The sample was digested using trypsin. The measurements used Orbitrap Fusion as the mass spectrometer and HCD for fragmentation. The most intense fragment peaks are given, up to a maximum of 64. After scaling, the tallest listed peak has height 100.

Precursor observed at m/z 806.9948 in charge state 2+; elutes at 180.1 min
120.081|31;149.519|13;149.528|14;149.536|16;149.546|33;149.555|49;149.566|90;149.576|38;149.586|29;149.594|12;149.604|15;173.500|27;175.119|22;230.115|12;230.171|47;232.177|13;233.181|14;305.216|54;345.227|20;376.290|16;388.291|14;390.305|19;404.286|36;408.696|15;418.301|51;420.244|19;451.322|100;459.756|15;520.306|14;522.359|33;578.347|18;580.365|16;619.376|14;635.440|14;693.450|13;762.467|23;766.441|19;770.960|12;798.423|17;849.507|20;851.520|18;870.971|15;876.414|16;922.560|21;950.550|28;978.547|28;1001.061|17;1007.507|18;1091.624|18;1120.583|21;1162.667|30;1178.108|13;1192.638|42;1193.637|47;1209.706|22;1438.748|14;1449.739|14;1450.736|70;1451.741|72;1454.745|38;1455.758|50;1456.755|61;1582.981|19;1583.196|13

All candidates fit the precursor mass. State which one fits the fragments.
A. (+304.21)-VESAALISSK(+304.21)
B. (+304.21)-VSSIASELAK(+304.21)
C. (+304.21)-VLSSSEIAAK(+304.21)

Answer: B
b and y ions that find a matching peak: 4 for A, 13 for B and 7 for C.

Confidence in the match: 0.99
Annotation:
305.22 → intact tag
376.29 → a1
404.29 → b1
451.32 → y1
522.36 → y2
578.35 → b3
635.44 → y3
762.47 → b5
849.51 → b6
851.52 → y5
922.56 → y6
950.55 → a7
978.55 → b7
1091.62 → b8
1162.67 → b9
1209.71 → y9